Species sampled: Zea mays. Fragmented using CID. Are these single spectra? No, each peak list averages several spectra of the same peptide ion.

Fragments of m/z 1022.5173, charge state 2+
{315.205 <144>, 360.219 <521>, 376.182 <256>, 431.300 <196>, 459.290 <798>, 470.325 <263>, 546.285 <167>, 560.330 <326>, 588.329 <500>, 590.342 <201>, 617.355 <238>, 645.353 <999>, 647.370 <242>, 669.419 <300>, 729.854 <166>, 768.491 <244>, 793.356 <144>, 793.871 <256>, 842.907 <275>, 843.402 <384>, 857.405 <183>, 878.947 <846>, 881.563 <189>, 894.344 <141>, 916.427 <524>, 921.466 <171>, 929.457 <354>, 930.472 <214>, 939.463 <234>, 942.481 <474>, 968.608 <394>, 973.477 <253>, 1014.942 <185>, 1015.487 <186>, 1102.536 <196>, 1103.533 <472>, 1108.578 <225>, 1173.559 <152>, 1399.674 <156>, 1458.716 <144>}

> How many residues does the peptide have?
Its length is 19 residues.

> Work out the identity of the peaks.
y(6) 590.342 | y(7) +G 647.370 | y(9) +YE 939.463 | y(10) +Y 1102.536 | y(11) +A 1173.559 | y(13) +PE 1399.674 | y(15)++ +EG 793.356 | y(16)++ +V 842.907 | y(17)++ +F 916.427 | b(3) +VLF 360.219 | b(4) +V 459.290 | b(5) +E 588.329 | b(6) +G 645.353 | b(9) +PEA 942.481 | y(9)-H2O 921.466 | a(4) 431.300 | a(5) 560.330 | a(6) 617.355 | int. FVE 376.182 | y(15)++ iso1 793.871 | y(16)++ iso1 843.402

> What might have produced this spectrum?
1. VLFVEGPEAYYEGSTAALK 99%